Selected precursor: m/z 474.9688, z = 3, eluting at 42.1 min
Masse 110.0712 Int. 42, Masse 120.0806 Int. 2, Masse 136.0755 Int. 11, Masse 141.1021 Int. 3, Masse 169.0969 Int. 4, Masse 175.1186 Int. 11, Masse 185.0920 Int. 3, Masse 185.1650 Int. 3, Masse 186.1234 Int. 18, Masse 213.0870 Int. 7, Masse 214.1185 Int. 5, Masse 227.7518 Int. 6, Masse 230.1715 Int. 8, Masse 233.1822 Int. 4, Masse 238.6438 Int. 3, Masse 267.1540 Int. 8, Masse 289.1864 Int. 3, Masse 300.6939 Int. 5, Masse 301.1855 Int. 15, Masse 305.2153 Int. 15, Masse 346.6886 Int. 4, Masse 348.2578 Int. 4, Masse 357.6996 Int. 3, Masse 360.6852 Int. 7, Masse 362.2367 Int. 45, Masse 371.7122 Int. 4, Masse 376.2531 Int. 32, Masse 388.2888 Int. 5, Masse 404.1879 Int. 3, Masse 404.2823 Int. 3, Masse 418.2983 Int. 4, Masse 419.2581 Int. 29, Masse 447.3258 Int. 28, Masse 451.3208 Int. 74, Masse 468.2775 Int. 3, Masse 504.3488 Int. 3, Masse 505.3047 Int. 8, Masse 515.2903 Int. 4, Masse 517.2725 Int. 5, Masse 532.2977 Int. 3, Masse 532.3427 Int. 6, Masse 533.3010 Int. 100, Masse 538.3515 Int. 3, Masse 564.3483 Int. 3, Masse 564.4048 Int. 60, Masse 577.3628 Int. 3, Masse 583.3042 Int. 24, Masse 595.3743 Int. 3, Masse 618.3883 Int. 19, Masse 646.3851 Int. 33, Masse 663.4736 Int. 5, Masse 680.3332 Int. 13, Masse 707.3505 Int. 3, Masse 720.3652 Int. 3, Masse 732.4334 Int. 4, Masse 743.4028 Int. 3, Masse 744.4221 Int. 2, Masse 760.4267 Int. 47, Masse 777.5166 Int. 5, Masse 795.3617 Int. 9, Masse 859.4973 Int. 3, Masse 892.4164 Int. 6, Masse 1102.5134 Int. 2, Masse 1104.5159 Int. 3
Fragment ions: 186.1234 is internal NV-CO; 214.1185 is internal NV; 305.2153 is whole tag; 362.2367 is b(1); 451.3208 is y(1); 505.3047 is a(3); 515.2903 is b(3)-H2O; 533.3010 is b(3); 564.4048 is y(2); 618.3883 is a(4); 646.3851 is b(4); 663.4736 is y(3); 732.4334 is a(5); 743.4028 is b(5)-NH3; 760.4267 is b(5); 777.5166 is y(4); 859.4973 is b(6)
Suggested sequence: [+304.2071]-GNGINVLK[+304.2071] (very strong)
Modified residues: a TMTpro tag on the N-terminus and a TMTpro tag on K8 | Elemental formula: C51[13C]14H113N13[15N]4O17 | Explained intensity: 55% | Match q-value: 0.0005 | Observed mass: 1421.885 Da

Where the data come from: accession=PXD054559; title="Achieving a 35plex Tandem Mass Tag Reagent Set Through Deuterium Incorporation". The origin of the sample is Homo sapiens. Conditions of this sample: material: cells. The digest was prepared with trypsin. How were the ions fragmented? By HCD.